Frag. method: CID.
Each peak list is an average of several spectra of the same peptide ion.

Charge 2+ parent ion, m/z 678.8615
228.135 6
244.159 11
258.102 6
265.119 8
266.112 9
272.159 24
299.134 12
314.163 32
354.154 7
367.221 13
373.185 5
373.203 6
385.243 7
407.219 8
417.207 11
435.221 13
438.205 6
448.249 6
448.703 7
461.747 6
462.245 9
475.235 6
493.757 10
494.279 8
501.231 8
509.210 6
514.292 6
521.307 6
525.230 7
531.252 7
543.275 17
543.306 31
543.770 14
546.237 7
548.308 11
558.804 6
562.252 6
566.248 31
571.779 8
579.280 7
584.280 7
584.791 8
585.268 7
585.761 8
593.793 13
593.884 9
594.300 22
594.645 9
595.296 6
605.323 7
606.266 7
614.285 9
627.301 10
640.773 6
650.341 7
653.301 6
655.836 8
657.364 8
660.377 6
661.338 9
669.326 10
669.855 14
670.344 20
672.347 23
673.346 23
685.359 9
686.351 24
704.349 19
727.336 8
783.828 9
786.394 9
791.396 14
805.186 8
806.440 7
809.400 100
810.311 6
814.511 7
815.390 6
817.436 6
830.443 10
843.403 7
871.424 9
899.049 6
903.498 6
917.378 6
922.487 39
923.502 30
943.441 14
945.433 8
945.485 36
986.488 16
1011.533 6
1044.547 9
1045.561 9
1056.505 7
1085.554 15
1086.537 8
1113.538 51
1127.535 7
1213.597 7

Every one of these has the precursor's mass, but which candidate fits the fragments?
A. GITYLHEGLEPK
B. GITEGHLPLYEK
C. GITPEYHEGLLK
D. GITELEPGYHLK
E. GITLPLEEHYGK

Candidate A: GITYLHEGLEPK.

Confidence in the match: near certain, 99%
Ions assigned:
244.159	y2
272.159	b3
373.203	y3
407.219	a4
417.207	b4-H2O
435.221	b4
461.747	y8++
543.275	y9++
543.306	y5
543.770	y9++ iso1
548.308	b5
584.791	y10-H2O++
593.793	y10++
650.341	y11++
657.364	a6
669.855	precursor-H2O++
670.344	precursor-NH3++
672.347	y6
685.359	b6
791.396	y7-H2O
809.400	y7
871.424	b8
922.487	y8
923.502	y8 iso1
1085.554	y9
1113.538	b10